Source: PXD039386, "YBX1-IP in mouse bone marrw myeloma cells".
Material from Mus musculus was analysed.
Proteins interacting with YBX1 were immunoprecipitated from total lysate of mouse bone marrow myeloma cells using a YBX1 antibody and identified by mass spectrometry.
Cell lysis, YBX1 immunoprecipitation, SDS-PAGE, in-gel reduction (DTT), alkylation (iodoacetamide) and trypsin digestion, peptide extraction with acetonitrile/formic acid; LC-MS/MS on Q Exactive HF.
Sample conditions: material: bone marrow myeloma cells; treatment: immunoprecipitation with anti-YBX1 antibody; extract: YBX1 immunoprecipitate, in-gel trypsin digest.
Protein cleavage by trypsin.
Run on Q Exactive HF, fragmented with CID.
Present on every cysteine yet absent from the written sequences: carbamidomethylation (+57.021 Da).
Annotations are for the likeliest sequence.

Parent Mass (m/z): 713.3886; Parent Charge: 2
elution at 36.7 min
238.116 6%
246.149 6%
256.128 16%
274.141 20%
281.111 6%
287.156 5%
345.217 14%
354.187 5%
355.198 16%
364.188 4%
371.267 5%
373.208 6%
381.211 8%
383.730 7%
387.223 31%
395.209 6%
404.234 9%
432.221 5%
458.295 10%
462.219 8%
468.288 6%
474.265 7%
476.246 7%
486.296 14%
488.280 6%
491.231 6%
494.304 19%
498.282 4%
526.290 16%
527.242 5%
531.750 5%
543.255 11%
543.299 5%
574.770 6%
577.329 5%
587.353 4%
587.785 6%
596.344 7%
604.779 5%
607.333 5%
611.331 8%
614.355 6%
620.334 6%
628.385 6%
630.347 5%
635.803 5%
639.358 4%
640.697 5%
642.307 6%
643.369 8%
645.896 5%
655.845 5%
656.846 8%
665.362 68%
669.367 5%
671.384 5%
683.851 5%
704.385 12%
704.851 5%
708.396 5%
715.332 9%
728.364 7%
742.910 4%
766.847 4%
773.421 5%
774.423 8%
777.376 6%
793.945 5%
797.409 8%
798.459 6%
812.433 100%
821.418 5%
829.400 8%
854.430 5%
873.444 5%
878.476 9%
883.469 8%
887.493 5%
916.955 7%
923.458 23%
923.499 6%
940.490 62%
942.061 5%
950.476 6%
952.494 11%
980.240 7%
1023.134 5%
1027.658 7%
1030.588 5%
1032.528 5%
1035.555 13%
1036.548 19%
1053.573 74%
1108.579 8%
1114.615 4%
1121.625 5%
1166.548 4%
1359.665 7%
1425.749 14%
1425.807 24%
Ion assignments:
* 381.211 = y3
* 494.304 = y4
* 665.362 = y6
* 812.433 = y7
* 940.490 = y8
* 1053.573 = y9
* 620.334 = y11^2
* 274.141 = b3
* 373.208 = b4
* 486.296 = b5
* 614.355 = b6
* 364.188 = y3-NH3
* 923.458 = y8-NH3
* 1035.555 = y9-H2O
* 1036.548 = y9-NH3
* 611.331 = y11-H2O^2
* 256.128 = b3-H2O
* 355.198 = b4-H2O
* 468.288 = b5-H2O
* 596.344 = b6-H2O
* 246.149 = a3
* 458.295 = a5
* 704.385 = precursor-H2O^2
* 387.223 = internal SSVL
ID: VSSVLQFGNISFK [0.99]
Mods: none
Calculated mass: 1424.7664 Da
Precursor error: -2.6 ppm
Matched intensity: 53%
Bond coverage: 8 of 12
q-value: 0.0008
Protein match: Myosin-10 (Myh10, Q61879)
Residues: 350-362
Protein's organism: Mus musculus
Precursor neutral mass: 1424.763 Da
Residues whose order the peaks leave open: V1-S2, G8-N9, S11-K13